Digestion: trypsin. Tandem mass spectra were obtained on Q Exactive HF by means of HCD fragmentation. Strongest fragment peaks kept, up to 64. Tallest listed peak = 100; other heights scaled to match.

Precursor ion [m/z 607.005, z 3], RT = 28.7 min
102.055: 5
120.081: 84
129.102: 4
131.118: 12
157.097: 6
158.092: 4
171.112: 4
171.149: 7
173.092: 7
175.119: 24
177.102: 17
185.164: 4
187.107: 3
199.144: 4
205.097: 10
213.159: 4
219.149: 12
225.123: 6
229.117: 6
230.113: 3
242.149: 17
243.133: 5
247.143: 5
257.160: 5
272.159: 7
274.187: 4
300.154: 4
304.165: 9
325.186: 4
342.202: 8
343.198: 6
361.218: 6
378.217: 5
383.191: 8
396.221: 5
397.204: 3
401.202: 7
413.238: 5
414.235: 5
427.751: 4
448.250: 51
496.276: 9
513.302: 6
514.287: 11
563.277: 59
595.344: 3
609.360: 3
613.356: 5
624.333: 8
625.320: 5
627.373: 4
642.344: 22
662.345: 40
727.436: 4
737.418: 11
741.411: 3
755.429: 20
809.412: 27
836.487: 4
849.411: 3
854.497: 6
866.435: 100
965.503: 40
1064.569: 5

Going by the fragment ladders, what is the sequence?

The precursor is at m/z 607.005, its charge is 3+, and its neutral mass is 1817.993 Da.

y fragments, read from the C-terminus, starting with one water and one proton (19.018):
y1 175.119: +156.101 = R
y2 274.187: +99.068 = V
y3 361.218: +87.031 = S
y4 448.250: +87.032 = S
y5 563.277: +115.027 = D
y6 662.345: +99.068 = V
y7 809.412: +147.067 = F
y8 866.435: +57.023 = G
y9 965.503: +99.068 = V
y10 1064.569: +99.066 = V
Last y ion to MH+: 754.43 = a stretch that the mass alone does not identify

b ladder, starting at 1.007 for a proton, read from the N-terminus:
b2 242.149: +241.142 = a gap that may be L/I + Q (this step gives no order)
b3 343.198: +101.049 = T
b4 414.235: +71.037 = A
b5 513.302: +99.067 = V
b6 642.344: +129.042 = E
b7 755.429: +113.085 = L/I
b8 854.497: +99.068 = V

From these steps alone: {241.142}TAVELVVGFVDSSVR. L is written for L/I.

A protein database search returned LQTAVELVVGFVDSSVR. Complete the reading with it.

The gap of 241.142 is LQ, calculated 241.143.
Its calculated mass is 1817.989 Da, and the precursor gives 1817.993.

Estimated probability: 99%
Peak identities:
- y1, 175.119
- y2, 274.187
- y3, 361.218
- y4, 448.250
- y5, 563.277
- y6, 662.345
- y7, 809.412
- y8, 866.435
- y9, 965.503
- y10, 1064.569
- b2, 242.149
- b3, 343.198
- b4, 414.235
- b5, 513.302
- b6, 642.344
- b7, 755.429
- b8, 854.497
- y1-17, 158.092
- y2-17, 257.160
- y8-17, 849.411
- b2-17, 225.123
- b3-18, 325.186
- b4-18, 396.221
- b4-17, 397.204
- b5-17, 496.276
- b6-18, 624.333
- b6-17, 625.320
- b7-18, 737.418
- b8-18, 836.487
- a7, 727.436
- internal-VG-28, 129.102
- internal-VG, 157.097
- internal-AV, 171.112
- internal-VV-28, 171.149
- internal-TA, 173.092
- internal-GF-28, 177.102
- internal-LV-28, 185.164
- internal-SV, 187.107
- internal-VV, 199.144
- internal-GF, 205.097
- internal-LV, 213.159
- internal-FV-28, 219.149
- internal-VE, 229.117
- internal-QT, 230.113
- internal-EL, 243.133
- internal-FV, 247.143
- internal-TAV, 272.159
- internal-AVE, 300.154
- internal-VGF, 304.165
- internal-VEL, 342.202
- internal-TAVE, 401.202
- internal-AVEL, 413.238
- imm E, 102.055
- imm F, 120.081